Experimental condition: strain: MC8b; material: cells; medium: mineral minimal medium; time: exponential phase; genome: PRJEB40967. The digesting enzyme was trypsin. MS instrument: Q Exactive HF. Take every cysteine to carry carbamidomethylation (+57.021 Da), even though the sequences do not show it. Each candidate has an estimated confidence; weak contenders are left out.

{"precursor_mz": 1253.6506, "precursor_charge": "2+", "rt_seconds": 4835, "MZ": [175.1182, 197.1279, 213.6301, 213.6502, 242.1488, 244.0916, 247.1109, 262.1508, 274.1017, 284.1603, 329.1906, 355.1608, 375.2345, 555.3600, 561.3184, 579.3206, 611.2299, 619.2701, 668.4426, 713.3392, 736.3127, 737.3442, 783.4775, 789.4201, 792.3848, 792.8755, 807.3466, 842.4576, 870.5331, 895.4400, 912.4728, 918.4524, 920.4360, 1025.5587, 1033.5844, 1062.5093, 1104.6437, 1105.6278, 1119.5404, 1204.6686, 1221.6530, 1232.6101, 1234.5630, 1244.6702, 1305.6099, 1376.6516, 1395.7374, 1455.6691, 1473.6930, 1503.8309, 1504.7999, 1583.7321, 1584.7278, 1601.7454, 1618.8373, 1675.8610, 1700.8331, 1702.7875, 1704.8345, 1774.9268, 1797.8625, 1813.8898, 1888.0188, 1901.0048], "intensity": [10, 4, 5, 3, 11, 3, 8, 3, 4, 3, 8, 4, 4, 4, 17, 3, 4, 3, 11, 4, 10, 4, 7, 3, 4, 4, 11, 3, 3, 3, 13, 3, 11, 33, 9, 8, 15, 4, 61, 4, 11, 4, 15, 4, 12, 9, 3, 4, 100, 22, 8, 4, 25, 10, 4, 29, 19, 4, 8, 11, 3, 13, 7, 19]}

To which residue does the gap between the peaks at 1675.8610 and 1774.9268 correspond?
Here the gap is 99.0658, a match for valine (V) with its residue mass of 99.0684.

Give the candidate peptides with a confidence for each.
VM[+15.9949]VGESLVGDGNEVAHIDLIIGPR
Conf.: very strong, 99%
Other candidates: none close

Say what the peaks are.
175.1182 → y1
329.1906 → y3
555.3600 → y5
668.4426 → y6
783.4775 → y7
1104.6437 → y10
1503.8309 → y14
1618.8373 → y15
1675.8610 → y16
1774.9268 → y17
1888.0188 → y18
247.1109 → b2
619.2701 → b6
1473.6930 → b15
1455.6691 → b15-18
1221.6530 → precursor-64^2+
1244.6702 → precursor-18^2+
274.1017 → int GES

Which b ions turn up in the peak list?
b2, b6 and b15.

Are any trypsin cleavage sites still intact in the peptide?
Count: 0.

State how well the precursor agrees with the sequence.
m/z calculated: 1253.6521. Resulting error: -1.2 ppm.